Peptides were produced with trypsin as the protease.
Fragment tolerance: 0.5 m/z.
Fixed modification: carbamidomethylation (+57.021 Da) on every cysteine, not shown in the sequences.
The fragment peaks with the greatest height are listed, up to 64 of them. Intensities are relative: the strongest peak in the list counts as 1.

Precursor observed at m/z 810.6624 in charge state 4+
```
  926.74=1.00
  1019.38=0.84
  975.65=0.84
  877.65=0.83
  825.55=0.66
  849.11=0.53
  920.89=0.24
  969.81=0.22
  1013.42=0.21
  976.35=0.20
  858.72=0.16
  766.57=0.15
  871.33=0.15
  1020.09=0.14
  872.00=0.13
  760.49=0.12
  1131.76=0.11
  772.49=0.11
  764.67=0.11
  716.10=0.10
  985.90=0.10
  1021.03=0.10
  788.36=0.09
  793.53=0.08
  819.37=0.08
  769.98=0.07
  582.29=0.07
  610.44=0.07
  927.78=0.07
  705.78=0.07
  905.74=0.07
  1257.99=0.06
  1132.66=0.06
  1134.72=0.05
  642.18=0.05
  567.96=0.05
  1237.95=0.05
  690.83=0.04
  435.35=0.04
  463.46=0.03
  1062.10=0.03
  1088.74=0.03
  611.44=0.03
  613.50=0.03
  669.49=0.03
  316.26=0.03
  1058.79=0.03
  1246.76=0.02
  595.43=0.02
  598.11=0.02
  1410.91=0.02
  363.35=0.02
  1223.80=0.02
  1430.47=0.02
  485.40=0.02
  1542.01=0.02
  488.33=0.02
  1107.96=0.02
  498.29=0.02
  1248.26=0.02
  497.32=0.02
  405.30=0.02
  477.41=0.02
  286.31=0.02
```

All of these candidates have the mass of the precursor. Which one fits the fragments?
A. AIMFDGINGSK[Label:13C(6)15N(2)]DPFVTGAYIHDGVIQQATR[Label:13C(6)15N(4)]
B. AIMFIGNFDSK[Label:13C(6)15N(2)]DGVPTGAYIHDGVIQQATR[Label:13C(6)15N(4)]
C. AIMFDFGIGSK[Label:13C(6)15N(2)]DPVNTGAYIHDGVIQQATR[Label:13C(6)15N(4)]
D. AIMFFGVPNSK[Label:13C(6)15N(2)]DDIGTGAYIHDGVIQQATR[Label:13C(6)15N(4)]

The answer is D, AIMFFGVPNSK[Label:13C(6)15N(2)]DDIGTGAYIHDGVIQQATR[Label:13C(6)15N(4)].

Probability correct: 99%
Peak annotations:
mz,ion
613.50,y5
825.55,y7
1134.72,y10
567.96,y10++
1410.91,y12
705.78,y12++
769.98,y14++
849.11,y16++
905.74,y17++
1088.74,y20++
1237.95,y23++
858.72,y24+++
877.65,y25+++
926.74,y26+++
975.65,y27+++
316.26,b3
463.46,b4
610.44,b5
766.57,b7
716.10,b13++
772.49,b14++
985.90,b28+++
595.43,y5-H2O
582.29,a5
1013.42,y28-H2O+++ or b29-H2O+++
1019.38,y28+++ or b29+++
611.44,b5 isotope